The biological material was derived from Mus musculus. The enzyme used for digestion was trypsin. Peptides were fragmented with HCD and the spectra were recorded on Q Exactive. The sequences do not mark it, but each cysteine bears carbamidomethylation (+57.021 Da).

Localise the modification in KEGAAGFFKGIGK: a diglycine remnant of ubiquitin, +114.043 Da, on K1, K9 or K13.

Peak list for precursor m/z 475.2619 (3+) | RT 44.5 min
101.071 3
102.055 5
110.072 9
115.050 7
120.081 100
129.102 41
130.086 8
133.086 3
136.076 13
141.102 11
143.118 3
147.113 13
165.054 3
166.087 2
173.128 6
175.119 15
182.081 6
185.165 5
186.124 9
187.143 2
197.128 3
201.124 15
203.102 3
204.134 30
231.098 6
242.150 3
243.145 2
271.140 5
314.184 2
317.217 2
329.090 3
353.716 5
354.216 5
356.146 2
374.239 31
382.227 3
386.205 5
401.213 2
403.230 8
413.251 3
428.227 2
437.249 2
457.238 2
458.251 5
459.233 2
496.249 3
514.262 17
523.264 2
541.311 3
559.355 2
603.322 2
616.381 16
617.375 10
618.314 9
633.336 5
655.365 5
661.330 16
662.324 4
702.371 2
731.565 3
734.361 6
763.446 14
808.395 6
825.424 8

K9 bears the modification, and the peptide is KEGAAGFFK[+114.0429]GIGK. It is K9, and not K13, that fits y1 at 147.113, y2 at 204.134 and y4 at 374.239. Judged by b6 at 514.262, y5 at 616.381 and b7 at 661.330, the fit is to K9 and not to K1.

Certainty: 99%
Assignments: immonium E at 102.055; immonium F at 120.081; y1-H2O at 129.102; y1-NH3 at 130.086; y1 at 147.113; y2-H2O at 186.124; y2 at 204.134; y3 at 317.217; y4 at 374.239; y6++ at 382.227; b4 at 386.205; internal K[+114.0429]GI at 413.251; b5 at 457.238; b6-H2O at 496.249; b6 at 514.262; y5 at 616.381; a7 at 633.336; b7 at 661.330; y6 at 763.446; b8 at 808.395